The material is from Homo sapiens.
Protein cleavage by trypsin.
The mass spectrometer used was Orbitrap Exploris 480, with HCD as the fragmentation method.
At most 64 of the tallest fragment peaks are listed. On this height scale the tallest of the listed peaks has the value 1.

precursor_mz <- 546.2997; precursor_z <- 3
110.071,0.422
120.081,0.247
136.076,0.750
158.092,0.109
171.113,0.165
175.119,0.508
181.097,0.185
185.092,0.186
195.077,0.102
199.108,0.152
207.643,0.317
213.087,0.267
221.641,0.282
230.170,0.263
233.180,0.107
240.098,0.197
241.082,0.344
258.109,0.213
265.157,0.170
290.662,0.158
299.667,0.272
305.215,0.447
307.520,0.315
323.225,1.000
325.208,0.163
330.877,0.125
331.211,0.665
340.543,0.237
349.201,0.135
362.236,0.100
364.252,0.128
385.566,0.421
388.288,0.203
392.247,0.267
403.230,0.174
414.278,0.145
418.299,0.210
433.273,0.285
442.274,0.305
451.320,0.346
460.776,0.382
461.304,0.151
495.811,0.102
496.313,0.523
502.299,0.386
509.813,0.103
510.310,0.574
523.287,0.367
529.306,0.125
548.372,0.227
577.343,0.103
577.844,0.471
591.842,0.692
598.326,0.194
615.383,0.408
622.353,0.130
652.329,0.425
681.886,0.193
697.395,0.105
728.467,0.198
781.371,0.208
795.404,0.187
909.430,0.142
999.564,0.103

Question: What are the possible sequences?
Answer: {"(tmtpro)-SMEEQLLVVER": "very strong"}

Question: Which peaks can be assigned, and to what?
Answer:
175.119: y1
403.230: y3
502.299: y4
615.383: y5
728.467: y6
392.247: b1
523.287: b2
652.329: b3
781.371: b4
909.430: b5
158.092: y1-17
364.252: a1
305.215: intact tag

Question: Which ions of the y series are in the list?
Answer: y1, y3, y4, y5 and y6.

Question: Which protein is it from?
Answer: Nucleolar protein 14 (NOP14, P78316), residues 443 to 453.

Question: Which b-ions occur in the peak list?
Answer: b1, b2, b3, b4 and b5.

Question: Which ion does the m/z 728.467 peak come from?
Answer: That's y6 at m/z 728.467, in other words the last 6 residues (LLVVER), charge 1+.